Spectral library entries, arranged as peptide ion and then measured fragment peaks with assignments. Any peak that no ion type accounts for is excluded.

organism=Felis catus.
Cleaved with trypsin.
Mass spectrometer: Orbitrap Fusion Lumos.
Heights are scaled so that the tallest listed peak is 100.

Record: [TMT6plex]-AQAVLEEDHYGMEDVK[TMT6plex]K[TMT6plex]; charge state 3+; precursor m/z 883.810
110.071 ... 45% imm H, 230.170 ... 100% cleaved tag, 376.275 ... 58% y1, 416.803 ... 33% y3(2+), 429.264 ... 24% b2,
500.301 ... 44% b3, 599.372 ... 39% b4, 721.859 ... 33% b11(2+), 774.419 ... 23% y9-17(2+), 782.927 ... 73% y9(2+),
878.136 ... 55% p-17(3+), 1085.565 ... 65% b8, 1264.727 ... 57% y7
Est. probability: 0.99

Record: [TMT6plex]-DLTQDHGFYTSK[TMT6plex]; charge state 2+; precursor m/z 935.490
110.071 ... 14% imm H, 230.169 ... 63% cleaved tag, 345.196 ... 53% b1, 458.280 ... 30% b2, 463.309 ... 30% y2,
564.353 ... 36% y3, 727.418 ... 28% y4, 802.413 ... 100% b5, 931.507 ... 54% y6
Est. probability: 0.99